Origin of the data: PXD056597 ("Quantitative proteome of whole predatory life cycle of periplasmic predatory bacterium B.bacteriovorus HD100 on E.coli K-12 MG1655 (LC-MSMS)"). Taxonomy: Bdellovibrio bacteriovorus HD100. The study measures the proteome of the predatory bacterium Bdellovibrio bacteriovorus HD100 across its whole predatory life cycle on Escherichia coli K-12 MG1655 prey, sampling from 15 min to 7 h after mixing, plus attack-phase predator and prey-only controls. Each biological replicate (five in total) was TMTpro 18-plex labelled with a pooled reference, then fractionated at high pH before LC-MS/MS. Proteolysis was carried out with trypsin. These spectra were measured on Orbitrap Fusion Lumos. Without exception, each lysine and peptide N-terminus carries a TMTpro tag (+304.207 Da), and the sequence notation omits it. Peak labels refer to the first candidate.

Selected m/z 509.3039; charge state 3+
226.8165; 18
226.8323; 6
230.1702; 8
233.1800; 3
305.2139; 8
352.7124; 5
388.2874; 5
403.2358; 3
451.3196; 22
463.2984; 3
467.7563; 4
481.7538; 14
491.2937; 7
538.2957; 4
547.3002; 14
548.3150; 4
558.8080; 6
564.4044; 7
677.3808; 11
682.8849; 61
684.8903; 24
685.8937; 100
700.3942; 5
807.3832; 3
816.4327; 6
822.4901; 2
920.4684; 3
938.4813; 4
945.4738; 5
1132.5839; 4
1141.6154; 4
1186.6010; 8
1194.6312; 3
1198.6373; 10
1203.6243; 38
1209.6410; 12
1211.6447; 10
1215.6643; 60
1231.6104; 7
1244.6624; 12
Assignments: 451.3196 y1 +K | 564.4044 y2 +I | 822.4901 y4 +EE | 491.2937 b1 +W | 548.3150 b2 +G | 352.7124 b3++ +R | 481.7538 b5++ +EE | 538.2957 b6++ +I | 403.2358 y4-NH3++ | 816.4327 b4-NH3 | 945.4738 b5-NH3 | 463.2984 a1 | 305.2139 tag ion
Candidate: WGREEIK - 0.99
Calculated monoisotopic mass: 1524.8910 Da
Precursor error: -0.7 ppm
Protein: Adenosylhomocysteinase (ahcY, Q6MNC0)
Protein's organism: Bdellovibrio bacteriovorus
Measured neutral mass: 1524.890 Da
Order taken from the database: none